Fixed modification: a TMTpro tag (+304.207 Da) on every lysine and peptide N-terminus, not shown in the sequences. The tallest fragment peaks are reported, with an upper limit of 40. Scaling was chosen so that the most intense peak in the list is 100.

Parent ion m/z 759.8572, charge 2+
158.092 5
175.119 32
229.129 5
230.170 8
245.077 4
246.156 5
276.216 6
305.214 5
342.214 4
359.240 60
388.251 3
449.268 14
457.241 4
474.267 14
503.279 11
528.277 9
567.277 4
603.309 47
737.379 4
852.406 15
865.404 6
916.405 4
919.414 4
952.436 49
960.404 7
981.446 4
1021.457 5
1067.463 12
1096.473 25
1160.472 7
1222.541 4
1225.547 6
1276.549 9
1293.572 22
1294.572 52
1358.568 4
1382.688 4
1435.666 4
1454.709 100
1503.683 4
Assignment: M[Oxidation]DSFDEDLAR (firm)
PTMs: oxidation on M1
Calculated monoisotopic mass: 1517.6993 Da
Error: +0.4 ppm
Bond coverage: 8 of 9
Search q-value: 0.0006
From protein: Thyroid hormone receptor-associated protein 3 (Thrap3, Q569Z6)
Taxon: Mus musculus
Measured neutral mass: 1517.700 Da
Peak assignments:
359.240 y3
952.436 y8
603.309 y5
175.119 y1
1096.473 b7-CH4SO
852.406 b5-CH4SO
474.267 y4
1067.463 y9
503.279 b2-CH4SO
1160.472 b7
865.404 y7
246.156 y2
229.129 y2-NH3
158.092 y1-NH3
305.214 intact tag
342.214 y3-NH3
916.405 b5
457.241 y4-NH3
737.379 b4-CH4SO
245.077 internal-DE
567.277 b2
981.446 b6-CH4SO

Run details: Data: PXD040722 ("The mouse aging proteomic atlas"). The sample is from Mus musculus. Conditions of this sample: strain: C57BL/6J; genotype: wild type; mixed in run: ages 6, 15, 24 and 30 months. Digestion enzyme: trypsin. The mass spectrometer used for acquisition was Orbitrap Fusion Lumos.